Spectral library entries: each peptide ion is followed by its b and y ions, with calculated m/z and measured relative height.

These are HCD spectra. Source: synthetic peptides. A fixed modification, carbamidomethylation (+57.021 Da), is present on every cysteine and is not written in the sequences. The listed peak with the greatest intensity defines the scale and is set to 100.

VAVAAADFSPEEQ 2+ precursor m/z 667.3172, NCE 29
peak 147.08 I=84 y1+ / peak 171.11 I=25 b2+ / peak 270.18 I=22 b3+ / peak 276.12 I=19 y2+ / peak 341.22 I=12 b4+
peak 405.16 I=4 y3+ / peak 412.26 I=15 b5+ / peak 483.29 I=10 b6+ / peak 502.21 I=100 y4+ / peak 589.25 I=31 y5+
peak 598.32 I=12 b7+ / peak 736.31 I=3 y6+ / peak 745.39 I=13 b8+ / peak 832.42 I=10 b9+ / peak 851.34 I=2 y7+
peak 922.38 I=3 y8+ / peak 993.42 I=2 y9+ / peak 1058.52 I=4 b11+ / peak 1064.45 I=2 y10+ / peak 1187.56 I=4 b12+

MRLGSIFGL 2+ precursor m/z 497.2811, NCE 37
peak 132.10 I=100 y1+ / peak 189.12 I=87 y2+ / peak 288.15 I=10 b2+ / peak 336.19 I=5 y3+ / peak 458.25 I=6 b4+
peak 545.29 I=73 b5+ / peak 658.37 I=90 b6+ / peak 805.44 I=38 b7+ / peak 862.46 I=32 b8+

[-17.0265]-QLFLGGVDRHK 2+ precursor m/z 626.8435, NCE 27
peak 147.11 I=23 y1+ / peak 225.12 I=1 b2+ / peak 284.17 I=13 y2+ / peak 356.20 I=5 y6++ / peak 372.19 I=58 b3+
peak 384.71 I=30 y7++ / peak 440.27 I=38 y3+ / peak 441.25 I=45 y8++ / peak 485.28 I=19 b4+ / peak 514.79 I=32 y9++
peak 542.30 I=17 b5+ / peak 553.79 I=15 b10++ / peak 555.30 I=19 y4+ / peak 571.33 I=2 y10++ / peak 599.32 I=16 b6+
peak 654.37 I=10 y5+ / peak 698.39 I=3 b7+ / peak 711.39 I=30 y6+ / peak 768.41 I=100 y7+ / peak 813.41 I=1 b8+
peak 881.50 I=12 y8+ / peak 969.52 I=11 b9+ / peak 1106.57 I=19 b10+

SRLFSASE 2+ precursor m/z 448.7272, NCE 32
peak 148.06 I=100 y1+ / peak 235.09 I=75 y2+ / peak 244.14 I=9 b2+ / peak 306.13 I=2 y3+ / peak 357.22 I=8 b3+
peak 375.20 I=1 b7++ / peak 504.29 I=21 b4+ / peak 591.32 I=42 b5+ / peak 662.36 I=76 b6+ / peak 749.39 I=31 b7+

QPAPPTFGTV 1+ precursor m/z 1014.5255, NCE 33
peak 219.13 I=1 y2+ / peak 226.12 I=5 b2+ / peak 297.16 I=5 b3+ / peak 394.21 I=2 b4+ / peak 423.22 I=1 y4+
peak 621.32 I=12 y6+ / peak 718.38 I=100 y7+ / peak 739.38 I=1 b7+ / peak 789.41 I=5 y8+ / peak 897.45 I=2 b9+

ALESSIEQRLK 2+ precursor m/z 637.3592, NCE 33
peak 147.11 I=17 y1+ / peak 185.13 I=71 b2+ / peak 260.20 I=5 y2+ / peak 314.17 I=17 b3+ / peak 393.75 I=6 y6++
peak 401.20 I=4 b4+ / peak 416.30 I=9 y3+ / peak 437.26 I=8 y7++ / peak 480.78 I=22 y8++ / peak 544.36 I=40 y4+
peak 545.30 I=33 y9++ / peak 601.84 I=18 y10++ / peak 673.40 I=53 y5+ / peak 786.48 I=37 y6+ / peak 873.52 I=56 y7+
peak 960.55 I=100 y8+ / peak 1014.52 I=7 b9+ / peak 1089.59 I=87 y9+ / peak 1127.61 I=3 b10+

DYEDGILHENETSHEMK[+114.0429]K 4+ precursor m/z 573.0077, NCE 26
peak 147.11 I=1 y1+ / peak 279.10 I=15 b2+ / peak 393.70 I=3 y5++ / peak 408.14 I=2 b3+ / peak 487.74 I=2 y7++
peak 495.22 I=4 y11+++ / peak 520.29 I=3 y3+ / peak 532.92 I=7 y12+++ / peak 570.61 I=3 y13+++ / peak 589.62 I=20 y14+++
peak 609.28 I=4 y9++ / peak 627.96 I=50 y15+++ / peak 649.33 I=3 y4+ / peak 670.98 I=100 y16+++ / peak 673.80 I=6 y10++
peak 725.33 I=3 y17+++ / peak 742.33 I=15 y11++ / peak 786.39 I=2 y5+ / peak 798.88 I=13 y12++ / peak 883.93 I=3 y14++
peak 941.44 I=1 y15++

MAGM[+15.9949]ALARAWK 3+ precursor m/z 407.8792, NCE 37
peak 147.11 I=58 y1+ / peak 203.08 I=12 b2+ / peak 260.11 I=5 b3+ / peak 333.19 I=18 y2+ / peak 372.73 I=9 y6++
peak 404.23 I=12 y3+ / peak 408.25 I=24 y7++ / peak 510.28 I=10 y9++ / peak 560.33 I=21 y4+ / peak 631.37 I=86 y5+
peak 744.45 I=84 y6+ / peak 815.49 I=100 y7+

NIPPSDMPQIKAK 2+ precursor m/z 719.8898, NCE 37
peak 147.11 I=8 y1+ / peak 218.15 I=15 y2+ / peak 228.13 I=10 b2+ / peak 325.19 I=3 b3+ / peak 346.24 I=10 y3+
peak 459.33 I=4 y4+ / peak 509.27 I=2 b5+ / peak 557.80 I=33 y10++ / peak 606.33 I=100 y11++ / peak 684.44 I=23 y6+
peak 815.48 I=14 y7+ / peak 930.51 I=7 y8+ / peak 1017.54 I=14 y9+ / peak 1114.59 I=28 y10+ / peak 1211.65 I=26 y11+

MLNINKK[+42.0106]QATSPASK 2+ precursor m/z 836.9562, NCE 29
peak 147.11 I=9 y1+ / peak 234.14 I=30 y2+ / peak 245.13 I=23 b2+ / peak 305.18 I=4 y3+ / peak 359.17 I=76 b3+
peak 402.23 I=100 y4+ / peak 472.26 I=15 b4+ / peak 489.27 I=37 y5+ / peak 544.31 I=4 y10++ / peak 586.30 I=8 b5+
peak 590.31 I=20 y6+ / peak 601.33 I=20 y11++ / peak 657.87 I=19 y12++ / peak 661.35 I=27 y7+ / peak 714.40 I=3 b6+
peak 714.89 I=57 y13++ / peak 771.44 I=28 y14++ / peak 789.41 I=23 y8+ / peak 884.50 I=18 b7+ / peak 959.52 I=46 y9+
peak 1012.56 I=13 b8+ / peak 1083.60 I=11 b9+ / peak 1087.61 I=21 y10+ / peak 1184.65 I=16 b10+ / peak 1201.65 I=63 y11+
peak 1271.68 I=22 b11+ / peak 1314.74 I=13 y12+ / peak 1428.78 I=13 y13+ / peak 1439.77 I=4 b13+

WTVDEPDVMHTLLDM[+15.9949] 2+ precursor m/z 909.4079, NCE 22
peak 166.05 I=20 y1+ / peak 281.08 I=65 y2+ / peak 288.13 I=44 b2+ / peak 387.20 I=6 b3+ / peak 394.16 I=29 y3+
peak 502.23 I=30 b4+ / peak 507.25 I=5 y4+ / peak 594.28 I=8 y10++ / peak 608.30 I=6 y5+ / peak 631.27 I=49 b5+
peak 712.83 I=4 b12++ / peak 745.35 I=13 y6+ / peak 765.84 I=25 y13++ / peak 769.37 I=7 b13++ / peak 816.37 I=7 y14++
peak 826.88 I=24 b14++ / peak 843.35 I=4 b7+ / peak 876.40 I=20 y7+ / peak 942.42 I=6 b8+ / peak 975.46 I=8 y8+
peak 1073.46 I=3 b9+ / peak 1090.49 I=4 y9+ / peak 1187.54 I=100 y10+ / peak 1210.52 I=4 b10+ / peak 1311.57 I=3 b11+
peak 1316.59 I=18 y11+ / peak 1424.65 I=12 b12+ / peak 1431.61 I=27 y12+ / peak 1530.68 I=18 y13+ / peak 1537.74 I=14 b13+
peak 1631.73 I=3 y14+ / peak 1652.76 I=4 b14+

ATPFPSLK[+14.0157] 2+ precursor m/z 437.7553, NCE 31
peak 161.13 I=4 y1+ / peak 173.09 I=14 b2+ / peak 229.65 I=3 y4++ / peak 274.21 I=3 y2+ / peak 303.19 I=1 y5++
peak 351.71 I=23 y6++ / peak 361.24 I=3 y3+ / peak 402.24 I=1 y7++ / peak 458.30 I=100 y4+ / peak 605.37 I=20 y5+
peak 702.42 I=43 y6+

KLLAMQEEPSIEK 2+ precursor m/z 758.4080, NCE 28
peak 147.11 I=32 y1+ / peak 242.19 I=26 b2+ / peak 276.16 I=42 y2+ / peak 355.27 I=37 b3+ / peak 389.24 I=10 y3+
peak 426.31 I=33 b4+ / peak 476.27 I=7 y4+ / peak 480.24 I=2 y8++ / peak 520.78 I=2 b9++ / peak 545.76 I=6 y9++
peak 557.35 I=30 b5+ / peak 564.29 I=3 b10++ / peak 573.32 I=100 y5+ / peak 581.28 I=2 y10++ / peak 637.82 I=8 y11++
peak 685.41 I=15 b6+ / peak 694.36 I=9 y12++ / peak 702.37 I=25 y6+ / peak 814.45 I=19 b7+ / peak 831.41 I=37 y7+
peak 943.49 I=59 b8+ / peak 959.47 I=44 y8+ / peak 1040.54 I=2 b9+ / peak 1090.51 I=66 y9+ / peak 1127.58 I=18 b10+
peak 1161.55 I=79 y10+ / peak 1240.66 I=29 b11+ / peak 1274.63 I=76 y11+ / peak 1369.70 I=24 b12+ / peak 1387.71 I=36 y12+

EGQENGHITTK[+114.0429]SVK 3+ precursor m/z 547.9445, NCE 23
peak 147.11 I=4 y1+ / peak 187.07 I=2 b2+ / peak 246.18 I=1 y2+ / peak 315.13 I=3 b3+ / peak 333.21 I=4 y3+
peak 338.70 I=3 y5++ / peak 389.23 I=4 y6++ / peak 433.19 I=1 b8++ / peak 445.77 I=3 y7++ / peak 514.30 I=7 y8++
peak 542.81 I=80 y9++ / peak 575.35 I=5 y4+ / peak 599.83 I=100 y10++ / peak 664.35 I=86 y11++ / peak 676.40 I=11 y5+
peak 728.38 I=13 y12++ / peak 748.36 I=2 b13++ / peak 752.30 I=1 b7+ / peak 756.89 I=12 y13++ / peak 777.45 I=11 y6+
peak 890.53 I=4 y7+